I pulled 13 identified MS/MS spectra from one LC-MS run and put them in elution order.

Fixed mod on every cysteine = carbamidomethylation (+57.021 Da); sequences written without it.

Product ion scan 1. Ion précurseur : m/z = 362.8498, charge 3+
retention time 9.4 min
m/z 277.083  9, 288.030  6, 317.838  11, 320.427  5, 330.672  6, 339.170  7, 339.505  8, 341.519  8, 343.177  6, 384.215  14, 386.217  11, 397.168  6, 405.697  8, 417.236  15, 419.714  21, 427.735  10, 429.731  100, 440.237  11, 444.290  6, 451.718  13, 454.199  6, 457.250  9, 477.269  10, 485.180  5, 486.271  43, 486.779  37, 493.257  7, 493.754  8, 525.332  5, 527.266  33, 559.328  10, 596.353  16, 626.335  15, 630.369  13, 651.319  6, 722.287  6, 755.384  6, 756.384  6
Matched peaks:
- 440.237: y4
- 527.266: y5 +S
- 626.335: y6 +V
- 755.384: y7 +E
- 451.718: y8^2 +M[Oxidation]
- 339.170: y9^3 +L
- 419.714: y8-CH4SO^2
- 341.519: p-CH4SO^3
- 339.505: y9^3 isotope
Assignment: ALM[Oxidation]EVSGHAR
Reliability: 0.90
Modifications: oxidation on M3 | Formula: C44H75N15O15S | Mass error: -1.1 ppm | Explained intensity: 23% | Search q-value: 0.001 | Species: Myxococcus xanthus

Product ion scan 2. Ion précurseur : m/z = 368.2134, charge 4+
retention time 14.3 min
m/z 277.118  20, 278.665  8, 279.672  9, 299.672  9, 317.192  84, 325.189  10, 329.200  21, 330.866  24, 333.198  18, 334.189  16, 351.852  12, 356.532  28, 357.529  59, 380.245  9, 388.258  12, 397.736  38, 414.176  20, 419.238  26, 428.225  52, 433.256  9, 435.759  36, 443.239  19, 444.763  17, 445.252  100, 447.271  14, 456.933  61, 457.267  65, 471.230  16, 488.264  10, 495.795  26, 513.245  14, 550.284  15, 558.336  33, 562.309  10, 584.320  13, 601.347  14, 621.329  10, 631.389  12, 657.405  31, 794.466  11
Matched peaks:
- 657.405: y6
- 329.200: y6^2
- 419.238: y11^3
- 456.933: y12^3 +L
- 334.189: b6-NH3^2
- 457.267: y12^3 isotope
Assignment: TLRIEAEGPKEVK
Reliability: 0.90
Modifications: none | Formula: C64H112N18O21 | Mass error: -0.3 ppm | Explained intensity: 22% | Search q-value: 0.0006 | Species: Myxococcus xanthus
Probable co-eluting peptide: NPVHVLQAAR, charge 3, m/z 368.88; its peaks: y3 317.192, y4 445.252, y5 558.336, y7 794.466

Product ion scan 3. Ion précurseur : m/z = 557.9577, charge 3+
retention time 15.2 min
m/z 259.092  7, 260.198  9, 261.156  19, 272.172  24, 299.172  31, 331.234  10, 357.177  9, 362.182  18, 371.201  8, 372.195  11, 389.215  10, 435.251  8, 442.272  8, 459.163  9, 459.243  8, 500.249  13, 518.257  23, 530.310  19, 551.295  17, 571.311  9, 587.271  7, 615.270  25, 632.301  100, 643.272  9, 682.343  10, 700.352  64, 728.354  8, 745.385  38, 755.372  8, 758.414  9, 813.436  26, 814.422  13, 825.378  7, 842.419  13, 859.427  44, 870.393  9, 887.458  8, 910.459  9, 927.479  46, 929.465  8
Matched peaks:
- 261.156: y2 +NK
- 389.215: y3 +Q
- 518.257: y4 +E
- 632.301: y5 +N
- 745.385: y6 +I
- 859.427: y7 +N
- 571.311: b5
- 700.352: b6 +E
- 813.436: b7 +I
- 927.479: b8 +N
- 500.249: y4-H2O
- 615.270: y5-NH3
- 728.354: y6-NH3
- 682.343: b6-H2O
- 910.459: b8-NH3
- 259.092: EE internal
- 357.177: EIN internal
Assignment: IKAEEEININEQNK
Reliability: 0.99
Modifications: none | Formula: C70H118N20O27 | Mass error: +2.2 ppm | Explained intensity: 63% | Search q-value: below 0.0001 | Species: Myxococcus xanthus

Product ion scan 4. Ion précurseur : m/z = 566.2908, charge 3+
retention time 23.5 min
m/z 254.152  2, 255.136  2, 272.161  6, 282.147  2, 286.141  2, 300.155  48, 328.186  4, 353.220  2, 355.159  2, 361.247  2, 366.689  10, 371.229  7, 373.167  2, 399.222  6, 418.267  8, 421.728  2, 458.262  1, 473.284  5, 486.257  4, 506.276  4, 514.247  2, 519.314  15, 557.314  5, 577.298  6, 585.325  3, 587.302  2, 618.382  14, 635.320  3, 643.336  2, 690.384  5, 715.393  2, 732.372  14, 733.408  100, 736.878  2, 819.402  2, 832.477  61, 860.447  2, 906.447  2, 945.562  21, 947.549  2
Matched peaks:
- 506.276: y4
- 635.320: y5 +E
- 732.372: y6 +P
- 366.689: y6^2
- 819.402: y7 +S
- 906.447: y8 +S
- 577.298: b5
- 690.384: b6 +L
- 860.447: b8-H2O
- 587.302: b11-H2O^2
Assignment: KYADVLTSSPEMSLR
Reliability: 0.90
Modifications: none | Formula: C73H121N19O25S | Mass error: +0.2 ppm | Explained intensity: 13% | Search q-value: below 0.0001 | Species: Myxococcus xanthus
Probable co-eluting peptide: GELVDVTGITK, charge 2, m/z 566.32; its peaks: b3 300.155, y3 361.247, b4 399.222, y4 418.267, b5 514.247, y5 519.314, y6 618.382, y7 733.408, y8 832.477, y9 945.562

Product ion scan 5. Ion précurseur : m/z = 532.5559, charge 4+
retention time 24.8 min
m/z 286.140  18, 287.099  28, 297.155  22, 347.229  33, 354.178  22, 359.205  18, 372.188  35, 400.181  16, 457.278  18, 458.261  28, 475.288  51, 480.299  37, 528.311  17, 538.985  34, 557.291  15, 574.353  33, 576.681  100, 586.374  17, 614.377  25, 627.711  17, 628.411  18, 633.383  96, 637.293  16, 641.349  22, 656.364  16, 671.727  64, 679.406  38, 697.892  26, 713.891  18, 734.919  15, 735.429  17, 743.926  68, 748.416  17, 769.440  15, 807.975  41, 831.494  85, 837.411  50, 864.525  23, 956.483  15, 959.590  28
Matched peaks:
- 347.229: y3 +VTK
- 475.288: y4 +Q
- 574.353: y5 +V
- 831.494: y8 +GTV
- 959.590: y9 +K
- 480.299: y9^2
- 586.374: y11^2 +IV
- 679.406: y13^2 +GE
- 743.926: y14^2 +E
- 807.975: y15^2 +K
- 538.985: y15^3
- 864.525: y16^2 +L
- 576.681: y16^3
- 614.377: y17^3 +I
- 633.383: y18^3 +G
- 671.727: y19^3 +D
- 287.099: b4
- 400.181: b5 +I
- 457.278: y4-H2O
- 458.261: y4-NH3
- 734.919: y14-H2O^2
- 372.188: a5
- 286.140: DGI internal
Assignment: GGDGILKEGEIVKGTVVQVTK
Reliability: 0.99
Modifications: none | Formula: C93H163N25O31 | Mass error: -0.1 ppm | Explained intensity: 73% | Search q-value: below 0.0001 | Species: Myxococcus xanthus

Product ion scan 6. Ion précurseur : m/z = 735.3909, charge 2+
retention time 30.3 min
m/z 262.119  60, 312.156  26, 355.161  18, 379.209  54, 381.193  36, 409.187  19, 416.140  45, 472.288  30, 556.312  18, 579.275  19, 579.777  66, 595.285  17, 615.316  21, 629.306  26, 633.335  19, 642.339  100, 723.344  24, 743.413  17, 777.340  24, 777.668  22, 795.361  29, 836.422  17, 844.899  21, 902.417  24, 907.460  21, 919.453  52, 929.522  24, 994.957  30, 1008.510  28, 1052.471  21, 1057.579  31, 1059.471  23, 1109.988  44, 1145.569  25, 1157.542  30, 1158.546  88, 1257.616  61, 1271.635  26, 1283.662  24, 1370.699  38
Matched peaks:
- 472.288: y4
- 929.522: y8
- 1057.579: y10 +GA
- 1283.662: y12 +PE
- 642.339: y12^2
- 633.335: y12-H2O^2
Assignment: SVPEGAGTWLPSLR
Reliability: 0.90
Modifications: none | Formula: C66H104N18O20 | Mass error: -0.1 ppm | Explained intensity: 17% | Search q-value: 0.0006 | Species: Myxococcus xanthus
Probable co-eluting peptide: GFGFIAQDDGGADVFCHHTAIQTDGFR, charge 4, m/z 735.58; its peaks: b3 262.119, y3 379.209, b4 409.187, y5 595.285, y6 723.344, y7 836.422, y8 907.460, y9 1008.510, y10 1145.569

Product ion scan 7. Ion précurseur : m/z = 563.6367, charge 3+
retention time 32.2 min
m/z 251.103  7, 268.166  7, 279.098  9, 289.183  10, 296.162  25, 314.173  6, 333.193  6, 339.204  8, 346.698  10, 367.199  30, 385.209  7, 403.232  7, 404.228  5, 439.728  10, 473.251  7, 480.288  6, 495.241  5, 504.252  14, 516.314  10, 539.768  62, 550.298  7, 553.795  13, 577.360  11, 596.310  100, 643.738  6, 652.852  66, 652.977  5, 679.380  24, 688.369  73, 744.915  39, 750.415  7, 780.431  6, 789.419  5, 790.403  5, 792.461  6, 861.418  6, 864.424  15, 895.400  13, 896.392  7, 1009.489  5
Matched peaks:
- 577.360: y4
- 289.183: y4^2
- 346.698: y5^2 +D
- 439.728: y7^2 +AD
- 504.252: y8^2 +E
- 539.768: y9^2 +A
- 596.310: y10^2 +L
- 652.852: y11^2 +L
- 688.369: y12^2 +A
- 744.915: y13^2 +L
- 780.431: y14^2 +A
- 314.173: b3 +EAL
- 385.209: b4 +A
- 861.418: y7-NH3
- 495.241: y8-H2O^2
- 296.162: b3-H2O
- 367.199: b4-H2O
- 480.288: b5-H2O
Assignment: EALALLAEADDFRVR
Reliability: 0.99
Modifications: none | Formula: C74H121N21O24 | Mass error: -0.6 ppm | Explained intensity: 72% | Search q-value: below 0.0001 | Species: Myxococcus xanthus
Probable co-eluting peptide: GMCHAAPGIIYLLDR, charge 3, m/z 562.95; its peaks: y3 403.232, y4 516.314, y5 679.380, y6 792.461

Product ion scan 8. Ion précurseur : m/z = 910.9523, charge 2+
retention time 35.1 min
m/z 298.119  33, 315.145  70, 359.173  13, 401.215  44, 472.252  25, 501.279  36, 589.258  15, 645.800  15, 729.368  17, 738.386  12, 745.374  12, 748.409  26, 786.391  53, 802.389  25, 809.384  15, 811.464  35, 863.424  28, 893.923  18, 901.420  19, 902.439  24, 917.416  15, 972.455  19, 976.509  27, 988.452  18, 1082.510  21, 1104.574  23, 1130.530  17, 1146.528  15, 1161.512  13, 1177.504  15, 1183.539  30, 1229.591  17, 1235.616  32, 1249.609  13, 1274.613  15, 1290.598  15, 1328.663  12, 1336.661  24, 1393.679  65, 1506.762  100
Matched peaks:
- 401.215: y3 +PER
- 472.252: y4 +A
- 748.409: y6 +YL
- 863.424: y7 +D
- 976.509: y8 +L
- 1104.574: y9 +Q
- 1235.616: y10 +M
- 1336.661: y11 +T
- 1393.679: y12 +G
- 1506.762: y13 +L
- 315.145: b2 +WQ
- 745.374: y13-NH3^2
- 298.119: b2-NH3
- 902.439: p-NH3^2
Assignment: WQLGTMQLDYLAPER
Reliability: 0.99
Modifications: none | Formula: C82H125N21O24S | Mass error: -1.5 ppm | Explained intensity: 51% | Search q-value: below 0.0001 | Species: Myxococcus xanthus

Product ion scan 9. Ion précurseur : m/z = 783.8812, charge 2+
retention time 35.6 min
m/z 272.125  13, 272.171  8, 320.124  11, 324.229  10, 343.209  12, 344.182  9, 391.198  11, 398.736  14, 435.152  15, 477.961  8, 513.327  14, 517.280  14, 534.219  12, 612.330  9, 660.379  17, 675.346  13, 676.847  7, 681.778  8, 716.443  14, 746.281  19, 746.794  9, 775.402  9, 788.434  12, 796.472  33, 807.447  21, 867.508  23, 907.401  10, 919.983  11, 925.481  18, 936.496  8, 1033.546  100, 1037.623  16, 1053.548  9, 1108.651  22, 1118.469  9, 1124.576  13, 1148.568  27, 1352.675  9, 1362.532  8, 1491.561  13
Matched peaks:
- 272.171: y2 +PR
- 343.209: y3 +A
- 660.379: y6 +FGI
- 807.447: y7 +F
- 936.496: y8 +E
- 1033.546: y9 +P
- 517.280: y9^2
- 1148.568: y10 +D
- 1352.675: y12 +GF
- 676.847: y12^2
- 272.125: b3 +VDG
- 534.219: b5 +FD
- 320.124: DGF internal
- 435.152: DGFD internal
Assignment: VDGFDPEFFGIAPR
Reliability: 0.99
Modifications: none | Formula: C74H103N17O21 | Mass error: -2.3 ppm | Explained intensity: 44% | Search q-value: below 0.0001 | Species: Myxococcus xanthus

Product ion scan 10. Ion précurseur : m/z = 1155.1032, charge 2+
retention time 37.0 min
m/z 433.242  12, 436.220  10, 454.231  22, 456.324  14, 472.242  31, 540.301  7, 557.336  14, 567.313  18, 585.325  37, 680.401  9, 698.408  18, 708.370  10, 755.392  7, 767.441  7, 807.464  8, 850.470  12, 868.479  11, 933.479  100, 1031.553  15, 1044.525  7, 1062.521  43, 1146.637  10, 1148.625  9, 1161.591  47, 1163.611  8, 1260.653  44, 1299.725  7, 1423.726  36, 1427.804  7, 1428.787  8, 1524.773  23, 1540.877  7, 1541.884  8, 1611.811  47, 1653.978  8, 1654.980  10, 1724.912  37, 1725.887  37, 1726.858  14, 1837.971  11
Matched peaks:
- 433.242: y4
- 708.370: y6 +FQ
- 933.479: y8 +PQ
- 1062.521: y9 +E
- 1161.591: y10 +V
- 1260.653: y11 +V
- 1423.726: y12 +Y
- 1524.773: y13 +T
- 1611.811: y14 +S
- 1837.971: y16 +IL
- 472.242: b5
- 585.325: b6 +I
- 698.408: b7 +L
- 1148.625: b11
- 1044.525: y9-H2O
- 454.231: b5-H2O
- 567.313: b6-H2O
- 680.401: b7-H2O
- 868.479: b9-H2O
- 1031.553: b10-H2O
Assignment: EGITAILSTYVVEPQFQGQTK
Reliability: 0.99
Modifications: none | Formula: C104H165N25O34 | Mass error: -1.4 ppm | Explained intensity: 69% | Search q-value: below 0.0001 | Species: Myxococcus xanthus

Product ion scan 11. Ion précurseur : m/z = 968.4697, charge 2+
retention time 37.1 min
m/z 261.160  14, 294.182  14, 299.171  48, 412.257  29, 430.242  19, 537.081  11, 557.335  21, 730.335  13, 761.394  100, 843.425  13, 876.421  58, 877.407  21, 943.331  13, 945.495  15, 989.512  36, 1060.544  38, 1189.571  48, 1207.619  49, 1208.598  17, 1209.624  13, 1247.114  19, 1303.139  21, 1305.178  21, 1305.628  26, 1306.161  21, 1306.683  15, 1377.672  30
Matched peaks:
- 430.242: y4
- 761.394: y7 +PFS
- 989.512: y9 +LD
- 1207.619: y11 +FA
- 876.421: b8
- 1060.544: b10 +AL
- 261.160: LF internal
Assignment: VEANSDLFALDPFSPSAR
Reliability: 0.90
Modifications: none | Formula: C86H130N22O29 | Mass error: -6.5 ppm | Explained intensity: 42% | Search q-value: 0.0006 | Species: Myxococcus xanthus

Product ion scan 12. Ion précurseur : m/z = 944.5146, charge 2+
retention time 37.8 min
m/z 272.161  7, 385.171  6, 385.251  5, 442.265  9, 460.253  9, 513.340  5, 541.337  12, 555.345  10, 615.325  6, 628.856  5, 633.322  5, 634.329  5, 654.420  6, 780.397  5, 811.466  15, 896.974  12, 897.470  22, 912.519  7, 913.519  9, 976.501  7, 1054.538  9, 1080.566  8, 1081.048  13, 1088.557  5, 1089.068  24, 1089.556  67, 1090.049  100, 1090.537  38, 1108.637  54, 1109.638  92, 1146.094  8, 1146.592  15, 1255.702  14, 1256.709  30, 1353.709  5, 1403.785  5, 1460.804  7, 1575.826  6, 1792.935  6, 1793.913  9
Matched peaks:
- 385.251: y3 +LPR
- 811.466: y7
- 912.519: y8 +T
- 1108.637: y10 +PV
- 1255.702: y11 +F
- 633.322: b6
- 780.397: b7 +F
- 976.501: b9 +PV
- 615.325: b6-H2O
- 913.519: y8 isotope
Assignment: VLTDGFFPVTPVTELPR
Reliability: 0.90
Modifications: none | Formula: C89H138N20O25 | Mass error: +0.2 ppm | Explained intensity: 19% | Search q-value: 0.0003 | Species: Myxococcus xanthus

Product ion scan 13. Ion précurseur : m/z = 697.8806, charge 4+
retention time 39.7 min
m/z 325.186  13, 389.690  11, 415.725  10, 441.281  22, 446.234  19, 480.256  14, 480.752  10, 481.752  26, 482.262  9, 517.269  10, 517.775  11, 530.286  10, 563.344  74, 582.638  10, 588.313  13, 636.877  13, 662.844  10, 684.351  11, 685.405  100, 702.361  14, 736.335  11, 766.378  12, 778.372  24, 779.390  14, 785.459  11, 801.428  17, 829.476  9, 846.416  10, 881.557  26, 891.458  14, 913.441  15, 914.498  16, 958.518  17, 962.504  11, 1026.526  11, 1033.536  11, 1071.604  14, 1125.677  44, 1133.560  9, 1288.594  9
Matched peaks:
- 881.557: y8
- 441.281: y8^2
- 1125.677: y10 +PF
- 563.344: y10^2
- 636.877: y11^2 +F
- 685.405: y12^2 +P
- 785.459: y14^2 +SL
- 778.372: b8
- 389.690: b8^2
- 891.458: b9 +L
- 446.234: b9^2
- 481.752: b10^2 +A
- 1033.536: b11 +A
- 517.269: b11^2
- 517.775: b11^2 isotope
Assignment: SFKDAASALAAADSLPFPFPVVVKPSR
Reliability: 0.90
Modifications: none | Formula: C130H202N32O36 | Mass error: -1.0 ppm | Explained intensity: 58% | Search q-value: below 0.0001 | Species: Myxococcus xanthus
Probable co-eluting peptide: NPLLEIAVELER, charge 2, m/z 698.39; its peaks: b3 325.186, y7 829.476, y8 958.518, y9 1071.604

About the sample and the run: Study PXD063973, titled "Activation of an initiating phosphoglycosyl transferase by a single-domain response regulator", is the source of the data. organism=Myxococcus xanthus DK 1622. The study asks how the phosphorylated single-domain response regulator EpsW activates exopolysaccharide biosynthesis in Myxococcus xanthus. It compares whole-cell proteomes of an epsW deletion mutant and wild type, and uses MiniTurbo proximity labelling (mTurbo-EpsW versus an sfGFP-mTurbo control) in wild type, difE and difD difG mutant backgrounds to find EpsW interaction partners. The sample: strain: DK1622 background; material: cells. Proteolytic enzyme: trypsin. Instrument: Orbitrap Exploris 480; fragmentation: HCD.